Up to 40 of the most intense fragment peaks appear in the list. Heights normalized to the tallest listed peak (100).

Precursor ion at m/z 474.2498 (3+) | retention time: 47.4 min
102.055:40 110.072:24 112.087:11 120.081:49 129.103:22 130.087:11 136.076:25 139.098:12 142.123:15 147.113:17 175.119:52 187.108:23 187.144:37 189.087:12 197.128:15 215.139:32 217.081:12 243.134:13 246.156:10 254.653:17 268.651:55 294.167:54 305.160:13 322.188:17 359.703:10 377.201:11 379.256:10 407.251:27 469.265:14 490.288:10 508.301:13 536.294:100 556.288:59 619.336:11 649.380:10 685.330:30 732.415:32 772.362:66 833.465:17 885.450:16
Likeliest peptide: RHIEISESFFR
Assignment confidence: 99%
PTMs: none
Elemental formula: C64H97N19O18
Theoretical neutral mass: 1419.7259 Da
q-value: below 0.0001
Taxon: Myxococcus xanthus
Precursor neutral mass: 1419.728 Da
Order not shown by the fragments: R1-H2, S8-F9
Interpreted peaks:
  102.06 E immonium
  110.07 H immonium
  112.09 R-NH3 immonium
  120.08 F immonium
  175.12 y1
  189.09 internal SE-CO
  215.14 internal IE-CO
  217.08 internal SE
  243.13 internal IE
  268.65 b4++
  294.17 b2
  305.16 y2-NH3
  322.19 y2
  359.70 b6-H2O++
  379.26 a3
  407.25 b3
  508.30 a4
  536.29 b4
  556.29 y4
  649.38 b5
  685.33 y5
  772.36 y6
  885.45 y7

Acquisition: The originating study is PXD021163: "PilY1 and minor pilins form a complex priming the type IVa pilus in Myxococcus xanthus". Sample species: Myxococcus xanthus DK 1622. Sample details: strain: DK1622 derivative. The proteins underwent trypsin digestion. The measurements were made on Q Exactive.